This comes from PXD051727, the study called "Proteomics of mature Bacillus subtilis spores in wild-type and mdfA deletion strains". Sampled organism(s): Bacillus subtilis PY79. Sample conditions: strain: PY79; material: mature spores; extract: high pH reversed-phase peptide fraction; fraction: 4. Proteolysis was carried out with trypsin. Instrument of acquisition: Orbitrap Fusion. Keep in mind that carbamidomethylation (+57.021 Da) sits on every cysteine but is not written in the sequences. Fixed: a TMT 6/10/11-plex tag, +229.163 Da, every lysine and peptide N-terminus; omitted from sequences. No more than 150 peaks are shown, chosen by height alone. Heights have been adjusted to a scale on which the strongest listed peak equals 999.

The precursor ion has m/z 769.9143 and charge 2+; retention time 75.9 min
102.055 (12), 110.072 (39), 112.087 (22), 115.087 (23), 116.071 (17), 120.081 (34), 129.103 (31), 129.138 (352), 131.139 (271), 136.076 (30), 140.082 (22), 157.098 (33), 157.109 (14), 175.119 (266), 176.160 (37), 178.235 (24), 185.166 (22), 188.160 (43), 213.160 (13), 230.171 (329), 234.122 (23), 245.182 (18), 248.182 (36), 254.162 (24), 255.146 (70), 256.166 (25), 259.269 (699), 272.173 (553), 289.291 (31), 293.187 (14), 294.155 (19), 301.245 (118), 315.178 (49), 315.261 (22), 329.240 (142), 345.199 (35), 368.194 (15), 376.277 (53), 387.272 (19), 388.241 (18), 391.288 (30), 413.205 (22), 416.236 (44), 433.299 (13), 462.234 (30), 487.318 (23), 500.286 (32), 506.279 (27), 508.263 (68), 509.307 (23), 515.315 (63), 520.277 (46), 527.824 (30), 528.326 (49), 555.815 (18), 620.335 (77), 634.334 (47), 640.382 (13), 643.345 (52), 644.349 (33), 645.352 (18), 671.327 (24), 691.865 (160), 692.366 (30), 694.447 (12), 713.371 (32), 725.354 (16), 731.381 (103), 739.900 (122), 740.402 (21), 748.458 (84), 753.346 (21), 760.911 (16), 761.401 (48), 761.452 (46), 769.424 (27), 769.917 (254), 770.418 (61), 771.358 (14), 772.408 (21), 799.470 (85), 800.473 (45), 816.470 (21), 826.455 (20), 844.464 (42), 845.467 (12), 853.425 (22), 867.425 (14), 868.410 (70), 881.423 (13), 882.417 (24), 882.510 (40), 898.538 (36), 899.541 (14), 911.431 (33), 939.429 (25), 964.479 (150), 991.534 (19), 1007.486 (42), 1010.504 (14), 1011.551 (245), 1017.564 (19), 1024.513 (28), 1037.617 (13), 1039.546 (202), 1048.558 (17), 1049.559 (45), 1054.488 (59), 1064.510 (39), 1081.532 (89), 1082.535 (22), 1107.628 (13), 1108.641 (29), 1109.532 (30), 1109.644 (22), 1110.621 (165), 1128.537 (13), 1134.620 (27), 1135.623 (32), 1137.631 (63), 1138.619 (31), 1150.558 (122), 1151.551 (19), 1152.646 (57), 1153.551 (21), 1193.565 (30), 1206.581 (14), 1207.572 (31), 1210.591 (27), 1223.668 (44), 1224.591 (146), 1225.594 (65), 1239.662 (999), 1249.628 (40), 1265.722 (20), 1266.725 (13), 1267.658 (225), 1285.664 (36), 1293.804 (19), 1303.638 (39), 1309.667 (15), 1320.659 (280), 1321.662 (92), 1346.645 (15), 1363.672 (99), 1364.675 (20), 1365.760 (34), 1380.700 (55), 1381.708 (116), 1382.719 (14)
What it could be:
1. VWPYLEVEPR plus a sodium ion in place of a proton (+21.982 Da), site not determined | fairly high
Protein match: Laccase (cotA, P07788)
Position in protein: 239-248
Measured neutral mass: 1537.814 Da
Ion assignments: 175.119 -> y1, 272.173 -> y2, 500.286 -> y4, 1024.513 -> y8, 1210.591 -> y9, 329.240 -> b1, 515.315 -> b2, 1039.546 -> b6, 1138.619 -> b7, 1267.658 -> b8, 157.109 -> y1-H2O, 254.162 -> y2-H2O, 255.146 -> y2-NH3, 1007.486 -> y8-NH3, 1193.565 -> y9-NH3, 301.245 -> a1, 1011.551 -> a6, 1110.621 -> a7, 1239.662 -> a8, 760.911 -> p-H2O++, 761.401 -> p-NH3++, 769.917 -> p++, 753.346 -> internal PYLE(na)VE, 102.055 -> E immonium, 112.087 -> R-NH3 immonium, 136.076 -> Y immonium, 230.171 -> whole tag, 129.138 -> reporter ion, 131.139 -> reporter ion, 770.418 -> p++ iso1